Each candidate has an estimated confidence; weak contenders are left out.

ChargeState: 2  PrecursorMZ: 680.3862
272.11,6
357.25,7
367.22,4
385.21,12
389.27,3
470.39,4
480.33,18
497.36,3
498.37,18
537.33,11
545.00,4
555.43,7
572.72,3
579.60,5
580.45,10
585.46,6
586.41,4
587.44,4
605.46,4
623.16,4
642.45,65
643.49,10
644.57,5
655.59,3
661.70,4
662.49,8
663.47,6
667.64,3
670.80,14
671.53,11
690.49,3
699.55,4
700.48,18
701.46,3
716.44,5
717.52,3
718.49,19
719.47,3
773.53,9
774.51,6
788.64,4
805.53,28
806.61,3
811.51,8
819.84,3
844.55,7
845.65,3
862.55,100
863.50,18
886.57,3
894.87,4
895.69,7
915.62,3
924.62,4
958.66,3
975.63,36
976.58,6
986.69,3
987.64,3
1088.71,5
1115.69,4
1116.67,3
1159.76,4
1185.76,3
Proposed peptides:
* TVAILGYPEQIR | almost certain
Modified residues: none; Precursor error: +1.5 ppm; Intensity explained: 73%; Observed mass: 1358.758 Da
Identified fragments: y5 at 642.45, y6 at 805.53, y7 at 862.55, y8 at 975.63, y9 at 1088.71, y10 at 1159.76, y10^2+ at 580.45, b4 at 385.21, b5 at 498.37, b6 at 555.43, b7 at 718.49, b11 at 1185.76, y7-H2O at 844.55, y8-NH3 at 958.66, b4-H2O at 367.22, b5-H2O at 480.33, b6-H2O at 537.33, b7-H2O at 700.48, a4 at 357.25, a5 at 470.39, a7 at 690.49, parent-H2O^2+ at 671.53, y5 isotope at 643.49, b7-H2O isotope at 701.46, b7 isotope at 719.47, y6 isotope at 806.61, y7-H2O isotope at 845.65, y7 isotope at 863.50, y8 isotope at 976.58

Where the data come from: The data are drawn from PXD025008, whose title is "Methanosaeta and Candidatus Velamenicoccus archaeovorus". Sample details: run type: fraction series; organism: Methanosaeta and Candidatus Velamenicoccus archaeovorus (enrichment culture); material: cells; medium: methanogenic medium with limonene as carbon source; fraction: gel slice 10. Protease: trypsin. The instrument was LTQ Orbitrap Velos, and the fragmentation method was CID. Fragment m/z values are accurate only to about 0.5.